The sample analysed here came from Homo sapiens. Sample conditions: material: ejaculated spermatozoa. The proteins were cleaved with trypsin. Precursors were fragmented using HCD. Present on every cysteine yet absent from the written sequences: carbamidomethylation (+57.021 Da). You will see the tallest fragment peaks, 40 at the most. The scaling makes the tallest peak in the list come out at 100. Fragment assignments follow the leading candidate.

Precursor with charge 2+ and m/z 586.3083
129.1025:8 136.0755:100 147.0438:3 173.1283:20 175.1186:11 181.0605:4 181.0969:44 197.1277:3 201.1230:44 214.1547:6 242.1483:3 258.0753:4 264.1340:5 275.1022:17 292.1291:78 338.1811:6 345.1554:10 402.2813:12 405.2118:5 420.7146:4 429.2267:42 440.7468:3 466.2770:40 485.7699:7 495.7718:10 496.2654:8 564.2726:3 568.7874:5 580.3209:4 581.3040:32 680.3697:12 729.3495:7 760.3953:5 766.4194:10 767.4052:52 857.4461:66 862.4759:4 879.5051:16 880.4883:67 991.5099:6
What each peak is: 136.0755 (Imm-Y), 173.1283 (int(IS-CO)), 175.1186 (y1), 201.1230 (int(IS)), 214.1547 (int(QI-CO)), 242.1483 (int(QI)), 264.1340 (a2), 275.1022 (b2-NH3), 292.1291 (b2), 338.1811 (y2), 405.2118 (b3), 440.7468 (y7²⁺), 466.2770 (y3), 495.7718 (y8-H2O²⁺), 496.2654 (y8-NH3²⁺), 564.2726 (y4-NH3), 581.3040 (y4), 680.3697 (y5), 767.4052 (y6), 862.4759 (y7-H2O), 880.4883 (y7), 991.5099 (y8-NH3)
Peptide call: YQISVN[Deamidated]KYR
Confidence: very high
Runners-up: n/a
PTMs: deamidation on N6
Matched intensity: 68%
Bonds covered: 7 of 8
From protein: Fibrinogen beta chain (FGB, P02675)